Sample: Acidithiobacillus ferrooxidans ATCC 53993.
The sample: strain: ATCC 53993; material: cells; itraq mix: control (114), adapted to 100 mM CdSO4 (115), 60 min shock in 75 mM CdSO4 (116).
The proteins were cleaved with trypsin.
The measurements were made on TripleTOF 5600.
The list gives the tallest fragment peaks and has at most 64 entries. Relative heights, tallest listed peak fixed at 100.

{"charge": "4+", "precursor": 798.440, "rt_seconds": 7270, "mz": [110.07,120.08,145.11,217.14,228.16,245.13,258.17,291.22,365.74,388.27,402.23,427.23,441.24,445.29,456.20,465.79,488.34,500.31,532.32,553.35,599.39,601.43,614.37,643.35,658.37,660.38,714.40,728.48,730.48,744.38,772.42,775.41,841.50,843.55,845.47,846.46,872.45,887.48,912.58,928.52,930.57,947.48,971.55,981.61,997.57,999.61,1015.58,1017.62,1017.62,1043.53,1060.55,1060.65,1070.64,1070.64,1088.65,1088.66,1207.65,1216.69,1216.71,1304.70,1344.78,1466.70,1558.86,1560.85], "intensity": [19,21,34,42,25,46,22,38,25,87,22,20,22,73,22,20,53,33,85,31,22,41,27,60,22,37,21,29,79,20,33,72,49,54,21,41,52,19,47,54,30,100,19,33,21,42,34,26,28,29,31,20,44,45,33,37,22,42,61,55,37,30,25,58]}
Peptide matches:
#1 [iTRAQ4plex]-AK[iTRAQ4plex]IELSSAQQTDVNLPFITADQSGPK[iTRAQ4plex] [0.99]
Modifications: an iTRAQ 4-plex tag on the N-terminus, an iTRAQ 4-plex tag on K2 and an iTRAQ 4-plex tag on K26; Elemental formula: C132[13C]9H232N35[15N]3O45; Calculated mass: 3189.7247 Da; Share of listed intensity explained: 60%; Cleavages seen: 20 of 25; Species: Acidithiobacillus ferrooxidans; Observed mass: 3189.731 Da; Order not shown by the fragments: A1-K2, T11-D12, V13-N14, F17-I18, T19-A20
Assigned peaks: 120.08 (imm F), 145.11 (intact tag), 291.22 (y1), 365.74 (b4++), 388.27 (y2), 445.29 (y3), 465.79 (b6++), 488.34 (b2), 500.31 (b7-H2O++), 532.32 (y4), 601.43 (b3), 643.35 (y5-NH3), 660.38 (y5), 714.40 (b11-H2O++), 730.48 (b4), 772.42 (b12-NH3++), 775.41 (y6), 843.55 (b5), 887.48 (b14++), 912.58 (b6-H2O), 930.57 (b6), 947.48 (y8), 999.61 (b7-H2O), 1017.62 (b7), 1043.53 (y9-NH3), 1070.64 (b8-H2O), 1088.66 (b8), 1207.65 (y10), 1216.71 (b9), 1304.70 (y11), 1344.78 (b10), 1560.85 (b12)